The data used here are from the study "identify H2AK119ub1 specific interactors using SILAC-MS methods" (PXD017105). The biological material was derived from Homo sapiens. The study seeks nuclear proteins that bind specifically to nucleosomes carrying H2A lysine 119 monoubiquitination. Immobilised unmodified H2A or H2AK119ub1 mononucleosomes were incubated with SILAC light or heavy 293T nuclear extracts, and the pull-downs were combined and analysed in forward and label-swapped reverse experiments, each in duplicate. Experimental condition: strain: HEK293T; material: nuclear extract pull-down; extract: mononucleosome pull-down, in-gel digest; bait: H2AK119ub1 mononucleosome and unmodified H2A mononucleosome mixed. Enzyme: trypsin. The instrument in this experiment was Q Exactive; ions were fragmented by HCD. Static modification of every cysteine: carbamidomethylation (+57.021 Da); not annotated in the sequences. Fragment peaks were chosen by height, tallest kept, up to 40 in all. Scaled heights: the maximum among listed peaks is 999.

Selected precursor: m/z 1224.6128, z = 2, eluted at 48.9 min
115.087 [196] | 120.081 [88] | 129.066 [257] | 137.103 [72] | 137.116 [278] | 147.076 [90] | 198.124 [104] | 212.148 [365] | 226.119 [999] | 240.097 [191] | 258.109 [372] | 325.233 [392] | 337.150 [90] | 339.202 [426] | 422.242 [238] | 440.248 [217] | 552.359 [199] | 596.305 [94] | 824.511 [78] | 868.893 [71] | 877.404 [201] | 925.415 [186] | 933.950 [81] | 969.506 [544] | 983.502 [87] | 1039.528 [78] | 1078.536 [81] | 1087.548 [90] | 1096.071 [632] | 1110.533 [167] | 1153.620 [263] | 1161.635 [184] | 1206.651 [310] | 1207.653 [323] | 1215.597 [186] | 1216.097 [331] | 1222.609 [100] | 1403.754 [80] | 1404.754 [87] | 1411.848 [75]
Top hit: EQPQLTSTCHIAISNSENLLGK(+8.01)
Confidence: 0.90
Also possible: none
Modifications: a heavy SILAC label on K22
Formula: C96[13C]6H170N28[15N]2O37S
Monoisotopic mass: 2447.2206 Da
Error: -3.9 ppm
Backbone bonds with an ion: 9 of 21
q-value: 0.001
Protein match: Proliferation marker protein Ki-67 (MKI67, P46013)
Position in protein: 765-786
Taxon: Homo sapiens
Observed mass: 2447.211 Da
Residues whose order the peaks leave open: E1-Q2, P3-Q4, T6-C9, H10-I11, A12-I13, S14-E17, N18-L19, G21-K22
Peak labels: y1-18 = 137.116 | int(QP-28) = 198.124 | y2 = 212.148 | int(QP) = 226.119 | b2-18 = 240.097 | b2 = 258.109 | y3 = 325.233 | b3-18 = 337.150 | int(PQL) = 339.202 | int(PQLT) = 440.248 | y5 = 552.359 | b5 = 596.305 | y9 = 969.506 | y18(2+) = 983.502 | y20-17(2+) = 1087.548 | y20(2+) = 1096.071 | b20-17(2+) = 1110.533 | y11 = 1153.620 | p-18(2+) = 1215.597 | p-17(2+) = 1216.097 | y13 = 1403.754 | y13 M+1 = 1404.754